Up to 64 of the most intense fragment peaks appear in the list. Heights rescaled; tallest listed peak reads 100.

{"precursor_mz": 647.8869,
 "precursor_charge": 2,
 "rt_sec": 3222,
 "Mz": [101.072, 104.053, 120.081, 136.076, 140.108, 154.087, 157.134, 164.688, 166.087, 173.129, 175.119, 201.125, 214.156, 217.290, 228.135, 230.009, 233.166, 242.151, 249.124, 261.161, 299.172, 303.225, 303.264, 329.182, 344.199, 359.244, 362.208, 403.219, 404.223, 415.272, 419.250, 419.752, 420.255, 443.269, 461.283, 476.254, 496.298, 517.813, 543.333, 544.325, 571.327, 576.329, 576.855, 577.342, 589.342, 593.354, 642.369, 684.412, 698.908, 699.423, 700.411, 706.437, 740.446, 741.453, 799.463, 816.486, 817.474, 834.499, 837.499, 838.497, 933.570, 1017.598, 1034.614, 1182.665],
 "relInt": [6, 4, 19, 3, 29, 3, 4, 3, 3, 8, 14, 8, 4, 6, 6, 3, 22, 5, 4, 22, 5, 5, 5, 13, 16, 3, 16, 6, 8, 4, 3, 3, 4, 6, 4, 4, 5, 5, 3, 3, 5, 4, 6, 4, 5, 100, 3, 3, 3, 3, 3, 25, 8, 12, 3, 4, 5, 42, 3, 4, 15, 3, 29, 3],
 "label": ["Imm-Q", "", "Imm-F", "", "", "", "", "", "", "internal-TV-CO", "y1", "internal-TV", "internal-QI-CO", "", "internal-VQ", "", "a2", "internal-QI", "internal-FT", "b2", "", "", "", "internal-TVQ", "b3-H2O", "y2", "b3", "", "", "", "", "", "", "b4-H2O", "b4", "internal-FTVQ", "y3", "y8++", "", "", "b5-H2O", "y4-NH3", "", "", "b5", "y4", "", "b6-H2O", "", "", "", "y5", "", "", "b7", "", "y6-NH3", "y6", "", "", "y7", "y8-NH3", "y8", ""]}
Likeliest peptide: LFTVQIPHK[+56.0262]R
How sure: probable
Mods: propionylation on K9; Theoretical neutral mass: 1293.7557 Da; Precursor mass error: +2.7 ppm; Matched intensity: 72%; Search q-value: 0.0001; Protein's organism: Homo sapiens; Neutral mass: 1293.759 Da

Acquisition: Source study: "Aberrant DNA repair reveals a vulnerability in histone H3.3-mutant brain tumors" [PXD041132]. This sample is of Homo sapiens origin. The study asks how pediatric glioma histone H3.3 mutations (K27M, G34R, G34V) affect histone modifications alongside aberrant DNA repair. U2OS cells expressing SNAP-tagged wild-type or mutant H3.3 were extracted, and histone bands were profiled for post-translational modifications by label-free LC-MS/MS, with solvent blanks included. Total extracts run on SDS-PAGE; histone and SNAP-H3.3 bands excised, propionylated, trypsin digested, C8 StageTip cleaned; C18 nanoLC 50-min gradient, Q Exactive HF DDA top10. Sample conditions: strain: U2OS; material: cells (histone gel bands from total extract). For digestion, trypsin was used. Instrument = Q Exactive HF; fragmentation = HCD.